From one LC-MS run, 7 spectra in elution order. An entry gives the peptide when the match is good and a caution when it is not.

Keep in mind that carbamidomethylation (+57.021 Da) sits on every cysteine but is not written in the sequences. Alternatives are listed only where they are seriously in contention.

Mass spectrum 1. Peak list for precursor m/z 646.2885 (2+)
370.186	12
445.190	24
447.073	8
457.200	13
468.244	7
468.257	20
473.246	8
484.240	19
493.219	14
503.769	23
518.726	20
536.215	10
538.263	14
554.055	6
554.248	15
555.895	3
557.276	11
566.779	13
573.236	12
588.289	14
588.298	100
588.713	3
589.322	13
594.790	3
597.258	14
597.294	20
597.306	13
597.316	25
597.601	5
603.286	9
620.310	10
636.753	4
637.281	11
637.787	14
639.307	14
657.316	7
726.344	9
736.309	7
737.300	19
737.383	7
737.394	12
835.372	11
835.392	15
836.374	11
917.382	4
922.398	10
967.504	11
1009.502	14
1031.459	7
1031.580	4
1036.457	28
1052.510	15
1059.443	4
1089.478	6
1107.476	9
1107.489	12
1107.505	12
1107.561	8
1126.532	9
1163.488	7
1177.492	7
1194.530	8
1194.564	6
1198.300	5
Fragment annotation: 468.257 (y4), 736.309 (y6 +TS(ph)), 835.372 (y7 +V), 922.398 (y8 +S), 1036.457 (y9 +N), 518.726 (y9 2+), 1107.489 (y10 +A), 554.248 (y10 2+), 1194.530 (y11 +S), 457.200 (b5), 657.316 (b7 +VT), 573.236 (b11 2+), 737.394 (y7-H3PO4), 1009.502 (y10-H3PO4), 1089.478 (y10-H2O), 1177.492 (y11-NH3), 538.263 (b6-H2O), 639.307 (b7-H2O), 726.344 (b8-H3PO4), 597.294 (p-H3PO4 2+), 637.281 (p-H2O 2+), 637.787 (p-H2O 2+ iso1), 836.374 (y7 iso1)
Peptide: PSANSVTS(ph)PHSK
Chance of being right: 0.95
Other contenders: none in contention
Chemical formula: C50H83N16O22P

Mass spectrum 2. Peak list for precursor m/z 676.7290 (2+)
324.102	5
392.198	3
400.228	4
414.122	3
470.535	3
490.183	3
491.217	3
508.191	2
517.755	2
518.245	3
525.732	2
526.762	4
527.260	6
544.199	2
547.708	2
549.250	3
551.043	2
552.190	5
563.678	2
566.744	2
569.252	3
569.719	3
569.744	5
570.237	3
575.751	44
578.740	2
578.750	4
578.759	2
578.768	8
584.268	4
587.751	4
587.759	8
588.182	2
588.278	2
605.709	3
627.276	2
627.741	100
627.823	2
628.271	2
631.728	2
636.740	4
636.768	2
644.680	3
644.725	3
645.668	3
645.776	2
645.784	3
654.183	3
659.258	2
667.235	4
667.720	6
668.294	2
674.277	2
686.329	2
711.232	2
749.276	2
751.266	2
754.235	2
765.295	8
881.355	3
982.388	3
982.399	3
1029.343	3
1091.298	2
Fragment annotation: no assignments
Peptide: not identified

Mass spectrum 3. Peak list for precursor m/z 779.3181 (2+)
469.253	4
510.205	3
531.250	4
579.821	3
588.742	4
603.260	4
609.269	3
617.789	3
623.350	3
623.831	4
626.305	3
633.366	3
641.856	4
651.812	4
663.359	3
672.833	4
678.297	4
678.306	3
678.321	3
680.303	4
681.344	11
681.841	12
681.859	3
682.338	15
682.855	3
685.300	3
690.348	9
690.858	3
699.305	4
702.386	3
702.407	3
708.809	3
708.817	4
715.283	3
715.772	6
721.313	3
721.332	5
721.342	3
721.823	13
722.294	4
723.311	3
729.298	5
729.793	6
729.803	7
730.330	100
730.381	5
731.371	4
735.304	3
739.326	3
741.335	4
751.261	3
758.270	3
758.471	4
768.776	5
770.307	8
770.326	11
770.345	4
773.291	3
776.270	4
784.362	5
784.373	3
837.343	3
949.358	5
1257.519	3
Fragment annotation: 685.300 (y6), 949.358 (y8 +S(ph)P), 510.205 (b4), 609.269 (b5 +V), 776.270 (b6 +S(ph)), 678.297 (b6-H3PO4), 730.330 (p-H3PO4 2+), 770.307 (p-H2O 2+)
Peptide: S(ph)RVSVS(ph)PGRTS(ph)GK
Chance of being right: 0.20
Other contenders: S(ph)RVSVS(ph)PGRT(ph)SGK, 0.05

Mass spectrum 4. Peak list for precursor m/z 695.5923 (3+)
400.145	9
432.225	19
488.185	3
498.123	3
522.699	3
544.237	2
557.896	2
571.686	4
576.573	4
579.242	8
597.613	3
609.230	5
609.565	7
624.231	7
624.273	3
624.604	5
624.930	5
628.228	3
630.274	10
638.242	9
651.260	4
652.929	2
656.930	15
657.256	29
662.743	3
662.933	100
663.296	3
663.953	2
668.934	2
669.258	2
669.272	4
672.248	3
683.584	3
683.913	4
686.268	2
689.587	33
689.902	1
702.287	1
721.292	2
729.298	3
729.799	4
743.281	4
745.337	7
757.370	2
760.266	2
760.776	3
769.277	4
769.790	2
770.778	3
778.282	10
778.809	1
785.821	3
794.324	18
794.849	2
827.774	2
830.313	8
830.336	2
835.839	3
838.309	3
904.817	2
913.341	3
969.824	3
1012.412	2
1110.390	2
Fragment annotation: 432.225 (y4), 686.268 (y6 +SS(ph)), 743.281 (y7 +G), 830.313 (y8 +S), 1110.390 (y10 +S(ph)L), 624.231 (y11 2+ +H), 702.287 (y12 2+ +R), 794.324 (y14 2+ +PS), 913.341 (y16 2+ +GT(ph)), 609.230 (y16 3+), 638.242 (y17 3+ +S), 498.123 (b5), 838.309 (b8 +PSR), 488.185 (b9 2+ +H), 571.686 (b10 2+ +S(ph)), 628.228 (b11 2+ +L), 969.824 (b18 2+), 1012.412 (y10-H3PO4), 745.337 (y14-H3PO4 2+), 785.821 (y14-NH3 2+), 835.839 (y15-H3PO4 2+), 904.817 (y16-NH3 2+), 400.145 (b5-H3PO4), 522.699 (b10-H3PO4 2+), 579.242 (b11-H3PO4 2+), 662.743 (b12-H2O 2+), 651.260 (b13-H3PO4 2+), 778.282 (b15-H3PO4 2+), 662.933 (p-H3PO4 3+), 689.587 (p-H2O 3+), 609.565 (y16 3+ iso1)
Peptide: DGSGT(ph)PSRHS(ph)LSGSS(ph)PGMK
Chance of being right: 0.85
Other contenders: DGSGT(ph)PSRHS(ph)LSGS(ph)SPGMK, 0.10
Chemical formula: C73H124N25O38P3S

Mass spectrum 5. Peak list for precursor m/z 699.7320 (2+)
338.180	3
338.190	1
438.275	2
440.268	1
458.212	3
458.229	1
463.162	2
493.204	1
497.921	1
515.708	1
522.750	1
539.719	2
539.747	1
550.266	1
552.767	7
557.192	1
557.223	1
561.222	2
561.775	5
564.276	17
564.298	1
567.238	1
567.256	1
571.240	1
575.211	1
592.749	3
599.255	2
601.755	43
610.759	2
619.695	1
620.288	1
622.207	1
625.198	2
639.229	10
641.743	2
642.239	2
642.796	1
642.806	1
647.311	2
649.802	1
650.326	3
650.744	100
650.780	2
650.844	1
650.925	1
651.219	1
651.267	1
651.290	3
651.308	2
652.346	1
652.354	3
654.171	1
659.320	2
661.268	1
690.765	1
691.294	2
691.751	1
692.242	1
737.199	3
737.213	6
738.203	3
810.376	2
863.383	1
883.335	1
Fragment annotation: 338.180 (y2 +YR), 564.276 (y4 +PE), 654.171 (b4), 647.311 (y5-H3PO4), 810.376 (y6-H3PO4), 567.238 (y8-H3PO4 2+), 737.199 (b5-H3PO4), 650.744 (p-H3PO4 2+)
Peptide: S(ph)RS(ph)YT(ph)PEYR
Chance of being right: 0.30
Other contenders: S(ph)RSY(ph)T(ph)PEYR, 0.20

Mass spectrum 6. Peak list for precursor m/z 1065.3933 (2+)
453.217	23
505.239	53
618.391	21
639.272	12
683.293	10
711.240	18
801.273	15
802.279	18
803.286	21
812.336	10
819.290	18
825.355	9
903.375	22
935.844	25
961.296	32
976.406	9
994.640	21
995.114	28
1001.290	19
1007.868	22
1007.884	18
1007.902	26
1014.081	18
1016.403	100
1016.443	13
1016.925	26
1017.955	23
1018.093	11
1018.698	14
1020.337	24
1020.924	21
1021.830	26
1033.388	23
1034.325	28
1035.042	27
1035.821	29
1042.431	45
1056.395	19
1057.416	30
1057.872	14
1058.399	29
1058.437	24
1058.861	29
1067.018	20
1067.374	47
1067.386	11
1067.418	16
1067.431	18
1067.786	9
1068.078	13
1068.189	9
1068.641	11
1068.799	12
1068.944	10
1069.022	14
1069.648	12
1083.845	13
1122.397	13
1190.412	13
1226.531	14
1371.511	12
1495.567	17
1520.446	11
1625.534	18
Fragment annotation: 683.293 (y5), 812.336 (y6 +E), 1042.431 (y8 +TE), 1625.534 (y13), 505.239 (b4), 801.273 (b6 +S(ph)E), 1016.403 (p-H3PO4 2+), 1056.395 (p-H2O 2+)
Peptide: KFNDS(ph)EGDDTEETEDYR
Chance of being right: 0.70
Other contenders: none in contention

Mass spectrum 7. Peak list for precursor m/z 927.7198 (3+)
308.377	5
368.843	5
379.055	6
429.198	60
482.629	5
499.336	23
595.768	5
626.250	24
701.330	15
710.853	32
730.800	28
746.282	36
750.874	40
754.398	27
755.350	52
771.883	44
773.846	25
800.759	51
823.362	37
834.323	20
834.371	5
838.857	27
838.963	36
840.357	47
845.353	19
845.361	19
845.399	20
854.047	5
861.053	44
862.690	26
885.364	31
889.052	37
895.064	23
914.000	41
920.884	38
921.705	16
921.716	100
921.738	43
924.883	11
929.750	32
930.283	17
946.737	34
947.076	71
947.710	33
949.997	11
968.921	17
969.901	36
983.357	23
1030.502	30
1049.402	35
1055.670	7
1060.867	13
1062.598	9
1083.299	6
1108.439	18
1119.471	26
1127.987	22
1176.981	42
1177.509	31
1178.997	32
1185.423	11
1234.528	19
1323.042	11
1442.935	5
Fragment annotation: no assignments
Peptide: no reliable match

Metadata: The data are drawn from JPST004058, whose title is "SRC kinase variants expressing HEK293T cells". organism=Homo sapiens. Sample conditions: strain: HEK293T; material: cell lysate; extract: TiO2 phosphopeptide enrichment. Digestion was done with trypsin.